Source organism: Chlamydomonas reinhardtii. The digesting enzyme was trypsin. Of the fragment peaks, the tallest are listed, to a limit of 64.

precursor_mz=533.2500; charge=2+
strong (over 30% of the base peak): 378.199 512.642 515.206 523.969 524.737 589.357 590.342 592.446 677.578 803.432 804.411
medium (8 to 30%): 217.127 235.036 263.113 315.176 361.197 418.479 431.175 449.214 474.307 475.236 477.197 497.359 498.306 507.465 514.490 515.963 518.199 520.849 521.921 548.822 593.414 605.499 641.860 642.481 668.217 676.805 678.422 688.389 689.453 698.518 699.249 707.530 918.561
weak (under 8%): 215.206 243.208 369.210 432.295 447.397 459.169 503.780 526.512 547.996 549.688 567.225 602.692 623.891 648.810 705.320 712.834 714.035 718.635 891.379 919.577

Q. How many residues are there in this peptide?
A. Residues: 8.

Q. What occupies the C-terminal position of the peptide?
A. R, arginine.

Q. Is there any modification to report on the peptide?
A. No, none.

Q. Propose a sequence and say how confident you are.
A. FDDVDLWR
Match confidence: 99%

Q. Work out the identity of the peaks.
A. 361.197: y2+, 474.307: y3+, 688.389: y5+, 803.432: y6+, 263.113: b2+, 477.197: b4+, 705.320: b6+, 891.379: b7+, 449.214: a4+, 524.737: parent-NH3++

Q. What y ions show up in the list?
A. y2, y3, y5 and y6.